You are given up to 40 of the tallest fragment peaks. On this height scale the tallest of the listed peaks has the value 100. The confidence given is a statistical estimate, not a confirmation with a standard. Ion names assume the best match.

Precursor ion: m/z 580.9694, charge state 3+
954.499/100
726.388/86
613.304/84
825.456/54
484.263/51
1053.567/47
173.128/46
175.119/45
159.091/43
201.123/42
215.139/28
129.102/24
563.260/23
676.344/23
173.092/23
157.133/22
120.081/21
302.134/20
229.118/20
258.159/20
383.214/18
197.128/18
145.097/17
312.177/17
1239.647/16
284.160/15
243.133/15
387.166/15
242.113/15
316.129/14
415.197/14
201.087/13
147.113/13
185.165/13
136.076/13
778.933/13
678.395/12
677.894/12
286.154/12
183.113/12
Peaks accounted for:
954.499: y8
726.388: y6
613.304: y5
825.456: y7
484.263: y4
1053.567: y9
173.128: a2
175.119: y1
159.091: immonium W
201.123: b2
215.139: IE-CO internal
173.092: TA internal
302.134: TAE internal
229.118: VE internal
258.159: WV-CO internal
383.214: y3
145.097: TA-CO internal
312.177: y2
1239.647: y10
284.160: b3-H2O
243.133: IE internal
387.166: AEW internal
316.129: EW internal
415.197: EWV internal
201.087: AE internal
286.154: WV internal
183.113: b2-H2O
Candidates, best first:
- LSTAEWVEVIETAHR (firm, 99%)
Mods: none | Chemical formula: C77H121N21O25 | Calculated monoisotopic mass: 1739.8842 Da | Share of listed intensity explained: 80% | Bond coverage: 11 of 14 | Source protein: 5-amino-6-(D-ribitylamino)uracil--L-tyrosine 4-hydroxyphenyl transferase (cofH, A0A842YMB6) | Residues: 199-213 | Taxon: Methanothermobacter thermautotrophicus

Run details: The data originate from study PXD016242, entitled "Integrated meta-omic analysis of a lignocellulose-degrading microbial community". Sample details: organism: SEM1b microbial consortium (Ruminiclostridium thermocellum, Coprothermobacter proteolyticus, Methanothermobacter thermautotrophicus and others); material: cells from culture; medium: spruce cellulose medium; time: 18 h. The digest was prepared with trypsin. Tandem mass spectra were obtained on Q Exactive by means of HCD fragmentation.